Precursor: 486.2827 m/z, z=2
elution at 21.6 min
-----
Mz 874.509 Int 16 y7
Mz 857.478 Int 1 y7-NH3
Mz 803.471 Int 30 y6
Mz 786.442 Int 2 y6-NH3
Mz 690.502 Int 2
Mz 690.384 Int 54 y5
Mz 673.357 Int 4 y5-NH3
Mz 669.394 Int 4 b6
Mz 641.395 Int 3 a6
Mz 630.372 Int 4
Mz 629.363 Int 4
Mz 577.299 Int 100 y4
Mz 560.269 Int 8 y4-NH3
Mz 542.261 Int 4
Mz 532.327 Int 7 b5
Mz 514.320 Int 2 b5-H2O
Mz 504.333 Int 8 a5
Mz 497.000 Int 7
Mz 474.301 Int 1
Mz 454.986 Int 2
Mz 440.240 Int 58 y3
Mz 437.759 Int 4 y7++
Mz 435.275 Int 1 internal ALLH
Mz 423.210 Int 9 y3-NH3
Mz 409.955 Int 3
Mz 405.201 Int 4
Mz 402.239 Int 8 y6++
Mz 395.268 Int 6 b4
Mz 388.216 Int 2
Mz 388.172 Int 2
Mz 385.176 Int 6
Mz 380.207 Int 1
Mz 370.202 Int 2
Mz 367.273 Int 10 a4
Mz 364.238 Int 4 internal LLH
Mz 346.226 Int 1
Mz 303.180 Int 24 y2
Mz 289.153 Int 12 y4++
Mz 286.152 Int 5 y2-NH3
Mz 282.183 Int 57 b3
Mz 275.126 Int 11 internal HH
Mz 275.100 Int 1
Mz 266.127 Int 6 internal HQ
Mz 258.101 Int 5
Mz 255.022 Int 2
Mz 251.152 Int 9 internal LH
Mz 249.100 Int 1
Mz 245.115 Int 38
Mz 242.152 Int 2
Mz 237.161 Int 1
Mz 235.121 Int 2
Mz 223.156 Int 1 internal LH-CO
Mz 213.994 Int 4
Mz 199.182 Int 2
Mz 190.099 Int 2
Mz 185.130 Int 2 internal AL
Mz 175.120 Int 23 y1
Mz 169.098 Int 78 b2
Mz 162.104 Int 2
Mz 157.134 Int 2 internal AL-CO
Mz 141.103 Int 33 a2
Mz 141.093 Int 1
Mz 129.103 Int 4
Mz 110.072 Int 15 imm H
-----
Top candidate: PALLHHQR 99%
Modified residues: none; Monoisotopic mass: 970.5461 Da; Precursor mass error: +4.9 ppm; Cleavages seen: 7 of 7; Organism: Homo sapiens; Measured neutral mass: 970.551 Da

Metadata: The analysed material came from Homo sapiens. Protease used: trypsin. Fragment ions were generated by HCD.